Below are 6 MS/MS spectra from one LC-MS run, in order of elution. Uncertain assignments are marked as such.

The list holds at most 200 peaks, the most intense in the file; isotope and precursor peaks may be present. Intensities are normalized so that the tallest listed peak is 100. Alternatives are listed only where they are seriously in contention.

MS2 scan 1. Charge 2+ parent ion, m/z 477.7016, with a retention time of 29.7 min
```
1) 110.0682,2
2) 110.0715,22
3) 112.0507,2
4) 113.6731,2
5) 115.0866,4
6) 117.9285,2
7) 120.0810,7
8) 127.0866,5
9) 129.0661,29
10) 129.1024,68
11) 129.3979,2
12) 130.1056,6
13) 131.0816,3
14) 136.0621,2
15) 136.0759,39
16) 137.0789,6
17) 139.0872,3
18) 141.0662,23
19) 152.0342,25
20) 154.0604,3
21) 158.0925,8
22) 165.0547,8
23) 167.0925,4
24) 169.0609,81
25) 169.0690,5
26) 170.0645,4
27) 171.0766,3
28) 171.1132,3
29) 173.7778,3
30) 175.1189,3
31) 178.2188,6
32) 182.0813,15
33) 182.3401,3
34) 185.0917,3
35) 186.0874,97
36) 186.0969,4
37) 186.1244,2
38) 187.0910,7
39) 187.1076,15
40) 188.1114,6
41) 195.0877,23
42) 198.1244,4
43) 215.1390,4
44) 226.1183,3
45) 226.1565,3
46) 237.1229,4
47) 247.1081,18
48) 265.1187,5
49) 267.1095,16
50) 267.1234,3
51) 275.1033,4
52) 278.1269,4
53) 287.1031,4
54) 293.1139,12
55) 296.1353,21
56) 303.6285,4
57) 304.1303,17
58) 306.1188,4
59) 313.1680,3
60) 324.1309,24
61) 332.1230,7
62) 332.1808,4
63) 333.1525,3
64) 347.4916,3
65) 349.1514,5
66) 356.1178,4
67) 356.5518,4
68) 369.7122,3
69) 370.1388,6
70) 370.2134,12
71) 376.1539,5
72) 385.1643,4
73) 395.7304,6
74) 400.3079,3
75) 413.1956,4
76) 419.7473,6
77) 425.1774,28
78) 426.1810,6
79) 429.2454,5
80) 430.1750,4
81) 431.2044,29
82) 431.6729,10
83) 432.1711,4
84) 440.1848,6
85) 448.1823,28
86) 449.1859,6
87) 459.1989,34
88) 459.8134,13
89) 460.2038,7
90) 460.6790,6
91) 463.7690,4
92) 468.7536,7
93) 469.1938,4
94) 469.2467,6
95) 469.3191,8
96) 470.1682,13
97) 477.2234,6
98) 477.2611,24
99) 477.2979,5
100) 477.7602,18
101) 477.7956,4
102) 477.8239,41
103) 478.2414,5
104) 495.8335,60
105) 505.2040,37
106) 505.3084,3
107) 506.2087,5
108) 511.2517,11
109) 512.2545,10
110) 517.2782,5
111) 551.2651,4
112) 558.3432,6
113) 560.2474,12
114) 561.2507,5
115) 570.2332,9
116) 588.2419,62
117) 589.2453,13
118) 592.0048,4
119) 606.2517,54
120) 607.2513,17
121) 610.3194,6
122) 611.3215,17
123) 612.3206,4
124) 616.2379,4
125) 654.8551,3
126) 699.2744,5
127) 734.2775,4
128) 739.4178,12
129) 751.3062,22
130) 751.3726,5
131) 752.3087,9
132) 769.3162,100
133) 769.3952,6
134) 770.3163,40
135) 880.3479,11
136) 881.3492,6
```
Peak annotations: 110.0715 Imm-H | 136.0759 Imm-Y | 137.0789 Imm-Y 13C | 158.0925 a2+ | 167.0925 internal-GH-CO | 169.0609 b2-NH3+ | 170.0645 b2-NH3+ 13C | 182.0813 y1+ | 186.0874 b2+ | 187.0910 b2+ 13C | 195.0877 internal-GH | 237.1229 internal-YT-CO | 247.1081 internal-YT-H2O | 265.1187 internal-YT | 267.1095 internal-HE | 278.1269 internal-TGH-H2O | 293.1139 y2-H2O+ | 296.1353 internal-TGH | 303.6285 y5++ | 306.1188 internal-GHE-H2O | 324.1309 internal-GHE | 332.1230 b3-NH3+ | 349.1514 b3+ | 376.1539 y6-H2O++ | 385.1643 y6++ | 425.1774 internal-TGHE | 426.1810 internal-TGHE 13C | 430.1750 y3-H2O+ | 440.1848 y7-H2O++ | 448.1823 y3+ | 449.1859 y3+ 13C | 459.1989 internal-YTGH | 460.2038 internal-YTGH 13C | 505.2040 y4+ | 506.2087 y4+ 13C | 588.2419 y5-H2O+ | 589.2453 y5-H2O+ 13C | 606.2517 y5+ | 607.2513 y5+ 13C | 751.3062 y6-H2O+ | 752.3087 y6-H2O+ 13C | 769.3162 y6+ | 770.3163 y6+ 13C | 880.3479 y7-NH3+ | 881.3492 y7-NH3+ 13C
Match: GQYTGHEY (90%)
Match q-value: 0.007

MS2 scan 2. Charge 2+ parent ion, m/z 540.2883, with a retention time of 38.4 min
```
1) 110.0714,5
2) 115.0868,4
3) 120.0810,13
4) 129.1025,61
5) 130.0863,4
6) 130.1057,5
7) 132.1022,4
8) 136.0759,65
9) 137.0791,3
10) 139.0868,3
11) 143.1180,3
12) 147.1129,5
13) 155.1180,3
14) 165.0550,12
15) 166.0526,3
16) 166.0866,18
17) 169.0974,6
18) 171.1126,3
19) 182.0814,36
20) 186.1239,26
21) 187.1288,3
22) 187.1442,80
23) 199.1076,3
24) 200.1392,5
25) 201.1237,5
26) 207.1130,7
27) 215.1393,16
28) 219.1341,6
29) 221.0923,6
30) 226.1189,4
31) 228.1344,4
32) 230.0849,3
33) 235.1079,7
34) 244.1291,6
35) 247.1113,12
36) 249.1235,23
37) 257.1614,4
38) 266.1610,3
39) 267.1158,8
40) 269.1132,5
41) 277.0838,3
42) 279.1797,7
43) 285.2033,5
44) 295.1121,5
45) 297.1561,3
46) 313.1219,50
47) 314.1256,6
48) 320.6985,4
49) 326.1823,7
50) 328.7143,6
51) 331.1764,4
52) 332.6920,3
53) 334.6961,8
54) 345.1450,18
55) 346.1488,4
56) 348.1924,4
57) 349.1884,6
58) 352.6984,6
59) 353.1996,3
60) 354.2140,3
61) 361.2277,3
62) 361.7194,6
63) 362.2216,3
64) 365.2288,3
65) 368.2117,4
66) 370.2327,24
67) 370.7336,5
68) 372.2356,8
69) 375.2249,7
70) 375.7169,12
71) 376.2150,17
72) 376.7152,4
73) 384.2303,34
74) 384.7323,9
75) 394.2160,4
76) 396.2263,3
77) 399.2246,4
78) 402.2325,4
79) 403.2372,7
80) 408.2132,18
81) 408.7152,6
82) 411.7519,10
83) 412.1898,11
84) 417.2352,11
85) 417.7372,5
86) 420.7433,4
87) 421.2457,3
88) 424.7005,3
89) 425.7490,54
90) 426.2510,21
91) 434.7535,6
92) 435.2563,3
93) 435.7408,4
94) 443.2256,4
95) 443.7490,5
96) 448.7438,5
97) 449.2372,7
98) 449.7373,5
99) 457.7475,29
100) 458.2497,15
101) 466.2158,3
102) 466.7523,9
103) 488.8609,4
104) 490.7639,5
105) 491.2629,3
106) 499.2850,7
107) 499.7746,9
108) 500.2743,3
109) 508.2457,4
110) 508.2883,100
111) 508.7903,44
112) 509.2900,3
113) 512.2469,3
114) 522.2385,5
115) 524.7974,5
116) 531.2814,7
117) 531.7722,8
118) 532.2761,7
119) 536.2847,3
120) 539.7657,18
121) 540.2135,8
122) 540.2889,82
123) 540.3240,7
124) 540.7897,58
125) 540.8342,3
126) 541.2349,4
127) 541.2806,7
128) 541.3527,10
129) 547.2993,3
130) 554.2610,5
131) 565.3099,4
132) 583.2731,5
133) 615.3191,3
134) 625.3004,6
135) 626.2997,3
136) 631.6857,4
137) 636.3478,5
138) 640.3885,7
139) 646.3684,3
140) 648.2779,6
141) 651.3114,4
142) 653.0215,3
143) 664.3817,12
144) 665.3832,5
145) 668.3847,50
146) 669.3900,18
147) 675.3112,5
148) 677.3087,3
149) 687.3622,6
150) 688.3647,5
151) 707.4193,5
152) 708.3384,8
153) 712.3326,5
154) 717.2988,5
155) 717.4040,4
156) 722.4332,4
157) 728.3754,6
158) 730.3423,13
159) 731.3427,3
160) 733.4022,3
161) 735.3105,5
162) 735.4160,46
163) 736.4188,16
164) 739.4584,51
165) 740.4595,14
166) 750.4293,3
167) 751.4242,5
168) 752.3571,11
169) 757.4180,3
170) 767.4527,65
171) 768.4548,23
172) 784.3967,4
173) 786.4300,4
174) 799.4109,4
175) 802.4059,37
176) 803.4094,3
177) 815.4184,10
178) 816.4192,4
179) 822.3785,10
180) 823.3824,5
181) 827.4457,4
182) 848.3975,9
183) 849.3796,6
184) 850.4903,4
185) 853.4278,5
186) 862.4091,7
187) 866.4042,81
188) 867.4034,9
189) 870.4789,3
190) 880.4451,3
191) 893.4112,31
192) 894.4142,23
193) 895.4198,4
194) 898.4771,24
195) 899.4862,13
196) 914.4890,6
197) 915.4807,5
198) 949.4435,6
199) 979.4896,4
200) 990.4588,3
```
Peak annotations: 120.0810 Imm-F | 166.0866 y1+ | 249.1235 y2-CH4SO+ | 285.2033 b2+ | 295.1121 y2-H2O+ | 297.1561 internal-PAQ | 313.1219 y2+ | 314.1256 y2+ 13C | 326.1823 b6-NH3++ | 334.6961 b6++ | 348.1924 y3-CH4SO+ | 372.2356 b3+ | 375.2249 b7-H2O++ | 375.7169 b7-NH3++ | 384.2303 b7++ | 384.7323 b7++ 13C | 396.2263 internal-PAQV | 412.1898 y3+ | 448.7438 b8-H2O++ | 449.2372 b8-NH3++ | 449.7373 b8-NH3++ 13C | 457.7475 b8++ | 458.2497 b8++ 13C | 508.2883 precursor-CH4SO++ | 508.7903 precursor-CH4SO++ 13C | 509.2900 precursor-CH4SO++ 13C2 | 522.2385 y4-H2O+ | 531.2814 precursor-H2O++ | 531.7722 precursor-NH3++ | 532.2761 precursor-NH3++ 13C | 540.2889 precursor++ | 540.7897 precursor++ 13C | 640.3885 a6+ | 668.3847 b6+ | 669.3900 b6+ 13C | 708.3384 y6+ | 739.4584 a7+ | 740.4595 a7+ 13C | 750.4293 b7-NH3+ | 767.4527 b7+ | 768.4548 b7+ 13C | 850.4903 b8-CH4SO+ | 914.4890 b8+
Match: RKSPAQVM[+15.9949]F (80%)

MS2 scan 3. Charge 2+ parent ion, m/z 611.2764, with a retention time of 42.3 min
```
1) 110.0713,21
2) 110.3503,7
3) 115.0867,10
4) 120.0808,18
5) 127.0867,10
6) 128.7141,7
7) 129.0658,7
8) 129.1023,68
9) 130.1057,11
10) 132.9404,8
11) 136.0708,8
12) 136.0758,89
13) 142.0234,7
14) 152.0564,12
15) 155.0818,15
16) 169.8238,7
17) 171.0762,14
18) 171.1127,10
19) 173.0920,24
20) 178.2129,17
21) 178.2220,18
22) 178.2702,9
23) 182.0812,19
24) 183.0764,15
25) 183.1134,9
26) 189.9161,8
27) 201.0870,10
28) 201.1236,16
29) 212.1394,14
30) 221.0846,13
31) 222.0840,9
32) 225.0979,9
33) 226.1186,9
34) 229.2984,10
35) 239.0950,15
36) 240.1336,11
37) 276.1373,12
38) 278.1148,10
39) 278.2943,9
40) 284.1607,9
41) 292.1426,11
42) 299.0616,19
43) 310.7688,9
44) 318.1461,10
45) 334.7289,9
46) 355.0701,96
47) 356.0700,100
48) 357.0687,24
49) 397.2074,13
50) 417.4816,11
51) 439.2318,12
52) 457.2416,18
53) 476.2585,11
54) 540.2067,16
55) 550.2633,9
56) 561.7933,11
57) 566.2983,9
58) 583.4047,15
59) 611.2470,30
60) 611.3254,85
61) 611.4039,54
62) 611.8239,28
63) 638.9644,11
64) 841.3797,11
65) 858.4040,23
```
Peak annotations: no assignments
Match: no confident match

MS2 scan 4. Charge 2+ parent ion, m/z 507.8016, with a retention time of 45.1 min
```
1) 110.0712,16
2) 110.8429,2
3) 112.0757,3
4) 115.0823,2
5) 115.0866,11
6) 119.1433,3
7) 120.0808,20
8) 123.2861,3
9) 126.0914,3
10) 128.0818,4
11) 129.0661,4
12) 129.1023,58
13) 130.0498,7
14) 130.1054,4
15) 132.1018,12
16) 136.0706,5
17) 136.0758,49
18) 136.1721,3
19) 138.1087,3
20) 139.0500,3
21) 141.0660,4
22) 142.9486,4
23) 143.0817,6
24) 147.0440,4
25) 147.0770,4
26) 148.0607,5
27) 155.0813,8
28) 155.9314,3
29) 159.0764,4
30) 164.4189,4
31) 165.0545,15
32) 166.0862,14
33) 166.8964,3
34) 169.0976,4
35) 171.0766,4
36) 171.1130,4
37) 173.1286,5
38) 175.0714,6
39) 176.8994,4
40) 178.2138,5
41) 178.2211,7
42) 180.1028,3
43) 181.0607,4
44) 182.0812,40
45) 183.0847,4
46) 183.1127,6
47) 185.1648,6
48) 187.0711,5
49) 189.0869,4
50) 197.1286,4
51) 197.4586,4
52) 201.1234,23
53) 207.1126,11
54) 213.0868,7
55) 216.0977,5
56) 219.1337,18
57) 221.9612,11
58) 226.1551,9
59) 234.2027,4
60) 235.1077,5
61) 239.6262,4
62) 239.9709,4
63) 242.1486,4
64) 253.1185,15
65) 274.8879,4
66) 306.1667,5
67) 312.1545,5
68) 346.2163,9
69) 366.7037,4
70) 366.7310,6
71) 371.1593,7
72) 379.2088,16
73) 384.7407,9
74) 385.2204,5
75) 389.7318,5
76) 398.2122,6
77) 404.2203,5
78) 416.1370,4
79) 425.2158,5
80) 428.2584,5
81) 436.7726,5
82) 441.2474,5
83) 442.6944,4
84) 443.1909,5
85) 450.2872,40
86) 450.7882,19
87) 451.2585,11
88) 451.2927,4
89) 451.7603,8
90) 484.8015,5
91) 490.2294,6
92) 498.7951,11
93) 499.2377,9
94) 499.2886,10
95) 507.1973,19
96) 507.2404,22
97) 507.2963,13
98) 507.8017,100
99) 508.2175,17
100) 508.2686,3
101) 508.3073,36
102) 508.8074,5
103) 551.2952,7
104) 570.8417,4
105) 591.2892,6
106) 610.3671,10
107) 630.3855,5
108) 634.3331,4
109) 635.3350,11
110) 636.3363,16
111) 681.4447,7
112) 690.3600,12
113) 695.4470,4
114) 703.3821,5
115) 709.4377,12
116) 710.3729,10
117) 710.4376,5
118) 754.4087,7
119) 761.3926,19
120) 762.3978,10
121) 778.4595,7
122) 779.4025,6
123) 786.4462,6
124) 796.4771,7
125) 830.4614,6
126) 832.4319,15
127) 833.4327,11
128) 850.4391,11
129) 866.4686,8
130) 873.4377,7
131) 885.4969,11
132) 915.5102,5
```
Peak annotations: 132.1018 y1+ | 201.1234 a2+ | 219.1337 y2+ | 306.1667 y3+ | 346.2163 b6-H2O++ | 384.7407 y7-H2O++ | 385.2204 b3+ | 389.7318 b7-H2O++ | 450.2872 y8++ | 450.7882 y8++ 13C | 451.2927 y8++ 13C2 | 498.7951 precursor-H2O++ | 499.2886 precursor-NH3++ | 507.8017 precursor++ | 508.3073 precursor++ 13C | 508.8074 precursor++ 13C2 | 610.3671 b5+ | 630.3855 y6+ | 681.4447 a6+ | 709.4377 b6+ | 710.4376 b6+ 13C | 778.4595 b7-H2O+ | 796.4771 b7+ | 866.4686 b8-NH3+
Match: DIRPKVSSL (90%)
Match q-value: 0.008

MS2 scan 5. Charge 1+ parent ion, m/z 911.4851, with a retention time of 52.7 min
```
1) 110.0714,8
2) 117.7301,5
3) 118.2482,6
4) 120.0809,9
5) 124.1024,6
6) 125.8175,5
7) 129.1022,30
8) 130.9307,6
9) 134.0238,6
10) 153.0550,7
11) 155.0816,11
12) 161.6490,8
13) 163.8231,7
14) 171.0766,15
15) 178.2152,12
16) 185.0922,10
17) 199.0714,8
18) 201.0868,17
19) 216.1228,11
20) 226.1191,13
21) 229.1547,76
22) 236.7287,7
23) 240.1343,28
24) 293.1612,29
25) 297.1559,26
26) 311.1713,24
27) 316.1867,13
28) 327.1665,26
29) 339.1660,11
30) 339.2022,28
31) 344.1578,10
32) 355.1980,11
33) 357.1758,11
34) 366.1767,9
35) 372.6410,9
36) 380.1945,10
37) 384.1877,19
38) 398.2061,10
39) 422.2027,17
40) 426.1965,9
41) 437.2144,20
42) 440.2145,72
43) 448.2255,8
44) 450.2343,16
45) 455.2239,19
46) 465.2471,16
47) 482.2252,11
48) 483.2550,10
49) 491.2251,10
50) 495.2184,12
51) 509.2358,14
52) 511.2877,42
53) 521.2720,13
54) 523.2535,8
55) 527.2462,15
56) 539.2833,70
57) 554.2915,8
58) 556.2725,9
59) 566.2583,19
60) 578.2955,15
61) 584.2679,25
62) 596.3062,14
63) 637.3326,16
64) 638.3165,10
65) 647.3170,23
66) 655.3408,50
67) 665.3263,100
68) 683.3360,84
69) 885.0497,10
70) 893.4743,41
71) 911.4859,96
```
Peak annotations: 185.0922 internal-SP | 201.0868 internal-AE | 229.1547 y2+ | 240.1343 b2+ | 311.1713 b3+ | 316.1867 y3+ | 355.1980 y4-H2O+ | 357.1758 internal-AEVG | 422.2027 b4-H2O+ | 440.2145 b4+ | 511.2877 a5+ | 521.2720 b5-H2O+ | 539.2833 b5+ | 578.2955 b6-H2O+ | 596.3062 b6+ | 655.3408 a7+ | 665.3263 b7-H2O+ | 683.3360 b7+ | 893.4743 precursor-H2O+ | 911.4859 precursor+
Match: [-17.0265]-QKAEVGSPL (95%)
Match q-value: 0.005

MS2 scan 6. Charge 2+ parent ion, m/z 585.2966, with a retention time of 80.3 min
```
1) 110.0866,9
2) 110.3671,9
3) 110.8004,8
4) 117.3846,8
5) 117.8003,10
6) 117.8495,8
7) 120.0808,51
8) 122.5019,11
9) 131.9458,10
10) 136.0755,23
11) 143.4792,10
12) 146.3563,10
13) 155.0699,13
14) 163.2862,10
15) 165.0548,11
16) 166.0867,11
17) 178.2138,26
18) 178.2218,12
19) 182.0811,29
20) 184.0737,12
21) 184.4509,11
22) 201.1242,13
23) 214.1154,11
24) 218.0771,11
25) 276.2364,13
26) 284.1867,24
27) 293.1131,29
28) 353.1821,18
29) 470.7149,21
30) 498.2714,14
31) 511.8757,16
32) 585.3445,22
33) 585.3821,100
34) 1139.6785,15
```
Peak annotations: no assignments
Match: no reliable match

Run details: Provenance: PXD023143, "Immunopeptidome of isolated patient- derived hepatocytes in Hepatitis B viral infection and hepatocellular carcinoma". Species: Homo sapiens. Recorded for this sample: extract: HLA-I bound peptides (immunoprecipitation). Enzyme field: none; sample not digested. Acquisition details: instrument Orbitrap Fusion Lumos, fragmentation HCD.